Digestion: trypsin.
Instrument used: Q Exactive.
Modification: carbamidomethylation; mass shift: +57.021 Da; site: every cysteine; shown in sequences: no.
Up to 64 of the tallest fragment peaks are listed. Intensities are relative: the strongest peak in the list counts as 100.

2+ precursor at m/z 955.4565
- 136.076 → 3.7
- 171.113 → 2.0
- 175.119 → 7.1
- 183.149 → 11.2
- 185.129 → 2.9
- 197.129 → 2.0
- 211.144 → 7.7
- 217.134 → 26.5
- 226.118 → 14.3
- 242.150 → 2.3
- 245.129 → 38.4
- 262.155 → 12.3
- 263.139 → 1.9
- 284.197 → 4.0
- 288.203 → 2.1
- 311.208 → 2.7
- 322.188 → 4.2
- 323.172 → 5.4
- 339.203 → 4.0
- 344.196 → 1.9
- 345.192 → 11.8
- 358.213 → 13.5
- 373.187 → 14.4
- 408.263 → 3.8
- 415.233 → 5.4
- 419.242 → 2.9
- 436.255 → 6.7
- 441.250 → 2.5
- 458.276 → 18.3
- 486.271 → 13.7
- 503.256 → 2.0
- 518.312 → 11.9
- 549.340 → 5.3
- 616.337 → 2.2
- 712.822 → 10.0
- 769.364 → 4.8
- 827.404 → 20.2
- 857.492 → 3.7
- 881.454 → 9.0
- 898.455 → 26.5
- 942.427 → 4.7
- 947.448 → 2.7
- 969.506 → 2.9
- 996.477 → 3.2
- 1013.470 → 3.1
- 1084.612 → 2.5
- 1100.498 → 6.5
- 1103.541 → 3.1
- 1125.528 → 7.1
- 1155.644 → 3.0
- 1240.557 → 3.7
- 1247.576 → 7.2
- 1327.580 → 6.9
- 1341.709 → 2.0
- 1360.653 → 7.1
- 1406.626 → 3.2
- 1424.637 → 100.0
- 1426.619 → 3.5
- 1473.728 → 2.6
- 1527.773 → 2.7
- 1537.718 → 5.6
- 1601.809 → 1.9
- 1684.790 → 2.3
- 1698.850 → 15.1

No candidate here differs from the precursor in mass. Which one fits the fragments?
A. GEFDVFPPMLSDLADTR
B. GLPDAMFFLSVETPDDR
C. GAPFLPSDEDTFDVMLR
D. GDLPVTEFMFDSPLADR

Answer: C, GAPFLPSDEDTFDVMLR. Matched ions (b and y): 1 for A, 2 for B, 17 for C and 2 for D.

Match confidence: 99%
Fragment assignments: 1424.637 y12; 245.129 int(PF); 217.134 int(PF-CO); 458.276 a5; 373.187 b4; 226.118 b3; 486.271 b5; 358.213 int(PFL); 518.312 y4; 345.192 a4; 712.822 y12++; 881.454 y7; 175.119 y1; 1125.528 y9; 1327.580 y11; 1537.718 y13; 769.364 y13++; 1240.557 y10; 996.477 y8; 1406.626 y12-H2O; 419.242 y3; 1684.790 y14; 288.203 y2
Likely interfering peptide: IPPGAILFSADGVGYEFR, 2+, precursor 955.00. Ions: 211.144 b2; 322.188 y2; 436.255 b5; 549.340 b6; 827.404 y7; 942.427 y8; 1013.470 y9; 1100.498 y10; 1247.576 y11; 1360.653 y12; 1698.850 y16